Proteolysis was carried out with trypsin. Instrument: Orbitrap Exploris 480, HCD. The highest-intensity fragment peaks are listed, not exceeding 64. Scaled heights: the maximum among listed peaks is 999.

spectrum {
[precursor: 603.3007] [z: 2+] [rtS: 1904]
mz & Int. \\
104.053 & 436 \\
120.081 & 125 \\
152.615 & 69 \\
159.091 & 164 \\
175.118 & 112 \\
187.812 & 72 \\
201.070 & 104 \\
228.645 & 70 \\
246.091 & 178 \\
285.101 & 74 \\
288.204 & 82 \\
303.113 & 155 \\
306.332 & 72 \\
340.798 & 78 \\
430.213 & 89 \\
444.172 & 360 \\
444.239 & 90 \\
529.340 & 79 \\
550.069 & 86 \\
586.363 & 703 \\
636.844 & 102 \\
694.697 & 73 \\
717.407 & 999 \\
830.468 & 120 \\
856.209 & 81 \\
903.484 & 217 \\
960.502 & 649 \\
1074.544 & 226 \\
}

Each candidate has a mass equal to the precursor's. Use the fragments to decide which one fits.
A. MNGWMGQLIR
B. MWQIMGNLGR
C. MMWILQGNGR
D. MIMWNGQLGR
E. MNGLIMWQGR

A. Matched b and y ions per candidate: 10 for A, 2 for B, 2 for C, 2 for D and 6 for E.

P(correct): 99%
Annotation: imm. M 104.053 | imm. W 159.091 | y1 175.118 | b2 246.091 | b3-H2O 285.101 | y2 288.204 | b3 303.113 | int. MGQL 430.213 | y4 529.340 | y5 586.363 | y6 717.407 | y7 903.484 | y8 960.502 | y9 1074.544